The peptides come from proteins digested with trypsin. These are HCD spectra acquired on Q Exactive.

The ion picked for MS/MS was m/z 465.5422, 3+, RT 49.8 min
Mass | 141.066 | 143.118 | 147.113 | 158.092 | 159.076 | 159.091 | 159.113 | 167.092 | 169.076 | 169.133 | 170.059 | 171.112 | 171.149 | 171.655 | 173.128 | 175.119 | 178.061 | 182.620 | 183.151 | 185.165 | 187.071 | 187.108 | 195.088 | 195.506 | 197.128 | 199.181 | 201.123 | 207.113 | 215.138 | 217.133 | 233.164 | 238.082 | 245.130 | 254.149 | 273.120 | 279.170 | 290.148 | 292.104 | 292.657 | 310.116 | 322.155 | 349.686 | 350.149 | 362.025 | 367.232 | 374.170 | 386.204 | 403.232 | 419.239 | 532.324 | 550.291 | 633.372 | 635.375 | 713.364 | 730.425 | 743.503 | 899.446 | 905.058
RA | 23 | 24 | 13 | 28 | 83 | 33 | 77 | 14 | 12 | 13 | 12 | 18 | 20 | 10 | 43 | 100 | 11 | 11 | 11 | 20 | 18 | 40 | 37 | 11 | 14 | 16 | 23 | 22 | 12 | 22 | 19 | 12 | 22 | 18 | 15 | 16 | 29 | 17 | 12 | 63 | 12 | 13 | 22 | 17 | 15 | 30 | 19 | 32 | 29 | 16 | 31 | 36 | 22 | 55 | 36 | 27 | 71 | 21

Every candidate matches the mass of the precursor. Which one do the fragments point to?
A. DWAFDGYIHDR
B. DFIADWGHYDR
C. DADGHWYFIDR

Answer: C, DADGHWYFIDR.

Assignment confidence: secure, 99%
Identified fragments: 175.119 -> y1 | 159.076 -> a2 | 899.446 -> y6 | 310.116 -> internal-DGH | 713.364 -> y5 | 159.091 -> imm W | 403.232 -> y3 | 550.291 -> y4 | 290.148 -> y2 | 158.092 -> y1-NH3 | 386.204 -> y3-NH3 | 187.071 -> b2 | 273.120 -> y2-NH3